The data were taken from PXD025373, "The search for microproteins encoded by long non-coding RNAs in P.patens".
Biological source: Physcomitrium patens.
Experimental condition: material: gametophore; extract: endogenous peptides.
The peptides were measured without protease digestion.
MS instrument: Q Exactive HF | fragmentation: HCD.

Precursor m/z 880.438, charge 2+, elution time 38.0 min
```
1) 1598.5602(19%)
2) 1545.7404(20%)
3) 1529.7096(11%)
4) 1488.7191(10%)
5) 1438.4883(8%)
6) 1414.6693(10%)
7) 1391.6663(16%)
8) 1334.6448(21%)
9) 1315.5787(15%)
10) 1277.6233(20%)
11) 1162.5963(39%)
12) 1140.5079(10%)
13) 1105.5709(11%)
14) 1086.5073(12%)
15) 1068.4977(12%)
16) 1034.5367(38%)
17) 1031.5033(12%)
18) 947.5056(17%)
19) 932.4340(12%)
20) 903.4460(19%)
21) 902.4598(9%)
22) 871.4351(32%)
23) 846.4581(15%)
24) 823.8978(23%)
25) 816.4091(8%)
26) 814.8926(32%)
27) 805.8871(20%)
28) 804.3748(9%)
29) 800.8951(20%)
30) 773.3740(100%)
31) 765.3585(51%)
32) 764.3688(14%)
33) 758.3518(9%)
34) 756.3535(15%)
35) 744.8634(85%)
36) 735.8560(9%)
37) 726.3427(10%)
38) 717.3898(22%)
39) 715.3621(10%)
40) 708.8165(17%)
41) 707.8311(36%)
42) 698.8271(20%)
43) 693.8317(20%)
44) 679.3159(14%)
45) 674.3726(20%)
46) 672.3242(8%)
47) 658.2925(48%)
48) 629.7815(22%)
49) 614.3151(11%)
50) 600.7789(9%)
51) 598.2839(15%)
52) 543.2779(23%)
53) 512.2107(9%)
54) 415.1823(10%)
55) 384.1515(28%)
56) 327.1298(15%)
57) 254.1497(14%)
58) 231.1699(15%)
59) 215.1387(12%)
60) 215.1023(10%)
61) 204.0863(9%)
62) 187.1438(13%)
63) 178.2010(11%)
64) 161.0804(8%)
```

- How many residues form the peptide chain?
  Number of residues: 19.

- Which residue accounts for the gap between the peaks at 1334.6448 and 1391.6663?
  It works out to 57.0215, which fits glycine (G) (residue mass 57.0215).

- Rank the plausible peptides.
  LTGPGGDGASTTAKEADVL (high, 99%)

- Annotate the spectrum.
  231.17 = y2 +VL | 674.37 = y6 | 846.46 = y8 +TA | 947.51 = y9 +T | 1034.54 = y10 +S | 1105.57 = y11 +A | 1162.60 = y12 +G | 1277.62 = y13 +D | 1334.64 = y14 +G | 1391.67 = y15 +G | 1488.72 = y16 +P | 744.86 = y16^2 | 1545.74 = y17 +G | 773.37 = y17^2 | 823.90 = y18^2 +T | 215.14 = b2 +LT | 598.28 = b7 | 726.34 = b9 +GA | 1086.51 = b13 | 672.32 = b15^2 +KE | 1529.71 = b17 +AD | 765.36 = b17^2 | 814.89 = b18^2 +V | 735.86 = y16-H2O^2 | 764.37 = y17-H2O^2 | 254.15 = b3-H2O | 1068.50 = b13-H2O | 756.35 = b17-H2O^2 | 805.89 = b18-H2O^2 | 187.14 = a2 | 871.44 = p-H2O^2 | 215.10 = int DV | 327.13 = int PGGD | 384.15 = int PGGDG | 415.18 = int EADV

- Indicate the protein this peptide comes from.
  Uncharacterized protein (LOC112272658, A0A2K1IX92), residues 93 to 111.